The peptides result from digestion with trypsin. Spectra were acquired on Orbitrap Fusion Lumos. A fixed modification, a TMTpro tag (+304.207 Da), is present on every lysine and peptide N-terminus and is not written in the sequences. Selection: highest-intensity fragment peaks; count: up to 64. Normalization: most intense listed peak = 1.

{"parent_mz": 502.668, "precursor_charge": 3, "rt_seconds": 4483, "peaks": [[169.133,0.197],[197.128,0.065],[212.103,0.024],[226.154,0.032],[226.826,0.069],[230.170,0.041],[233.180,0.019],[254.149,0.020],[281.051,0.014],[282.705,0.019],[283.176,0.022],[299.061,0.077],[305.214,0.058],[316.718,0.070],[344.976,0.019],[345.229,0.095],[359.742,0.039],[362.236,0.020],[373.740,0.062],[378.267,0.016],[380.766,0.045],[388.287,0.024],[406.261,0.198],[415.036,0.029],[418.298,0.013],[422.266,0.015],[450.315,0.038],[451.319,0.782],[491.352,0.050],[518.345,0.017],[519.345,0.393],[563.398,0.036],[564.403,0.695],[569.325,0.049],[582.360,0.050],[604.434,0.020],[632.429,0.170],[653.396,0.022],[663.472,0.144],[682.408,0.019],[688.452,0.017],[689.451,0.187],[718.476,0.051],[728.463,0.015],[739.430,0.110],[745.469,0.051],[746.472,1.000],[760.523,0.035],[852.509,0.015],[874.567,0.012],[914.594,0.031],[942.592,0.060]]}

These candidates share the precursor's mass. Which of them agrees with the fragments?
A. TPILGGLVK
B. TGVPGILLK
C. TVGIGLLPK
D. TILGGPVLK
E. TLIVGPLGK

D = TILGGPVLK. Matched b and y fragment ions: 3 for A, 5 for B, 2 for C, 13 for D and 7 for E.

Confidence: 99%
Assignments: 451.32 y1, 564.40 y2, 282.71 y2++, 663.47 y3, 760.52 y4, 380.77 y4++, 874.57 y6, 406.26 b1, 519.35 b2, 632.43 b3, 689.45 b4, 746.47 b5, 942.59 b7, 728.46 b5-H2O, 378.27 a1, 491.35 a2, 604.43 a3, 718.48 a5, 914.59 a7, 169.13 PV-CO internal, 197.13 PV internal, 212.10 GGP internal, 254.15 GPV internal, 305.21 whole tag